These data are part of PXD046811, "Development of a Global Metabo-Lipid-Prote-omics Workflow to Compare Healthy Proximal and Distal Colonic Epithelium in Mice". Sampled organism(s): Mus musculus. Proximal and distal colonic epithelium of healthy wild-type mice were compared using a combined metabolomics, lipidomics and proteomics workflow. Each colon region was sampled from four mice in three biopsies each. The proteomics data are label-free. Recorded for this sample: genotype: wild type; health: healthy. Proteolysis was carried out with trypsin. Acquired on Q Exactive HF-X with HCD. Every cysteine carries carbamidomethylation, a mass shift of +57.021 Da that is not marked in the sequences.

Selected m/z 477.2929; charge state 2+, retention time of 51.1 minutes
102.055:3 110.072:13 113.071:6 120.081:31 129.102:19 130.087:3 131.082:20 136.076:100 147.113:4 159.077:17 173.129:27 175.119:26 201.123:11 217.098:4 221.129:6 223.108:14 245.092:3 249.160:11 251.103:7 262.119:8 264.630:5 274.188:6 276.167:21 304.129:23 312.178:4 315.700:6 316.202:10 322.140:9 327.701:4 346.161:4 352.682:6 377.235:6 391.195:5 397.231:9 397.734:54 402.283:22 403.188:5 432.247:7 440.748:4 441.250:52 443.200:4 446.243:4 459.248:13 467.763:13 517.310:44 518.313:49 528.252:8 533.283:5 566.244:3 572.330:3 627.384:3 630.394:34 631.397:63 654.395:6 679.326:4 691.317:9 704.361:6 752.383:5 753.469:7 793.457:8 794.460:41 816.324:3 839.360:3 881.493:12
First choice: TVVHLLSGK 0.90
Modifications: none | Formula: C43H76N12O12 | Monoisotopic mass: 952.5706 Da | Error: +0.7 ppm | Bonds covered: 3 of 8 | Taxon: Mus musculus | Measured neutral mass: 952.571 Da
Matched peaks: 173.129 a2, 129.102 y1-18, 110.072 imm. H, 201.123 b2, 753.469 y7, 377.235 y7(2+), 654.395 y6, 147.113 y1, 327.701 y6(2+), 130.087 y1-17